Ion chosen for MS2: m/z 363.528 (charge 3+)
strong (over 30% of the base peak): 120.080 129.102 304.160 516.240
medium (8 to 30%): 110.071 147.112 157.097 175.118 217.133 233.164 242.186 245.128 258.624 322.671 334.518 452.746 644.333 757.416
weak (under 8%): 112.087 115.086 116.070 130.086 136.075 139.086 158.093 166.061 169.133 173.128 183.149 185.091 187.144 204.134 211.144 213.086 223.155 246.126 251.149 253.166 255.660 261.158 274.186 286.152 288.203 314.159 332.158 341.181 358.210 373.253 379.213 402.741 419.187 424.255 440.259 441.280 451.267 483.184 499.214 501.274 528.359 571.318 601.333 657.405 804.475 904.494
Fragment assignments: y1 = 175.118 | y2 = 304.160 | y3 = 419.187 | y4 = 516.240 | y4^2 = 258.624 | y5 = 644.333 | y5^2 = 322.671 | y6 = 757.416 | y6^2 = 379.213 | y7 = 904.494 | y7^2 = 452.746 | y8^2 = 501.274 | y8^3 = 334.518 | b2 = 185.091 | b3 = 332.158 | y1-NH3 = 158.093 | y2-H2O = 286.152 | y4-NH3 = 499.214 | y5-NH3^2 = 314.159 | a2 = 157.097 | int(PD) = 213.086 | int(PF-CO) = 217.133 | int(FL-CO) = 233.164 | int(LK) = 242.186 | int(PF) = 245.128 | int(FL) = 261.158 | int(KPD) = 341.181 | int(PFL) = 358.210 | R-NH3 immonium = 112.087 | F immonium = 120.080
Putative peptide: SPFLKPDER, 0.99
Modified residues: none; Formula: C49H77N13O15; Calculated mass: 1087.5662 Da; Matched intensity: 67%; Protein match: Splicing factor, arginine/serine-rich 19 (SCAF1, Q9H7N4); Protein's organism: Homo sapiens; Precursor neutral mass: 1087.562 Da

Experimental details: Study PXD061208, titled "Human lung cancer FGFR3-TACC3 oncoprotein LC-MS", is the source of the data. Organism(s): Homo sapiens. Sample conditions: strain: A549; material: cell lysate immunoprecipitate; genotype: FGFR3 overexpression; extract: anti-FLAG immunoprecipitation. Protease for the digest: trypsin. Run on Orbitrap Exploris 480, fragmented with HCD.